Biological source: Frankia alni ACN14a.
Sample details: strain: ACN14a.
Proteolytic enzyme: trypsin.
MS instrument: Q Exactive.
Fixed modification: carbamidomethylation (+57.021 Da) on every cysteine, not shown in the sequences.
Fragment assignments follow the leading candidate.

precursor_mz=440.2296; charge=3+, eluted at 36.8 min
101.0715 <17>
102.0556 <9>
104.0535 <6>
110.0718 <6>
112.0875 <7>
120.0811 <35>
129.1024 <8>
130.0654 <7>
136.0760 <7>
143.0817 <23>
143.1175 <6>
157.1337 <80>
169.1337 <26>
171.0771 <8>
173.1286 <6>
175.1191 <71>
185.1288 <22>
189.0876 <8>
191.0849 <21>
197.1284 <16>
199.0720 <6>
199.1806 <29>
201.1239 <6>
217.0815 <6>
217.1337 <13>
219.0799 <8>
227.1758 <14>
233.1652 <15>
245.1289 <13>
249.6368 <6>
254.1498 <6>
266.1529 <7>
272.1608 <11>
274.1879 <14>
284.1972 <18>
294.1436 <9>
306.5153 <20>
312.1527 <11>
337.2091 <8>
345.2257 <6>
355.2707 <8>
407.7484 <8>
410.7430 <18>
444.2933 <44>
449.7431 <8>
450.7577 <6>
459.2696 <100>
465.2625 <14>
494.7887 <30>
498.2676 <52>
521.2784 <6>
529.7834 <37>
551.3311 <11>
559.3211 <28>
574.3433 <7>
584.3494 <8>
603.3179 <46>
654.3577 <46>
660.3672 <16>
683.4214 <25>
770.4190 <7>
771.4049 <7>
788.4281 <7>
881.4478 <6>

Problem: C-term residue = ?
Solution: Arginine (R).

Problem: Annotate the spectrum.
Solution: y1 +R 175.1191; y2 +V 274.1879; y4 +GL 444.2933; y5 +D 559.3211; y6 +T 660.3672; y7 +Q 788.4281; b2 +AI 185.1288; b3 +S 272.1608; y7-18 770.4190; y7-17 771.4049; y8-18^2+ 449.7431; b3-18 254.1498; a2 157.1337; Q immonium 101.0715; M immonium 104.0535; R-17 immonium 112.0875

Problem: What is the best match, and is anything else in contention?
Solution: AISMQQTDGLVR
Certainty: 0.99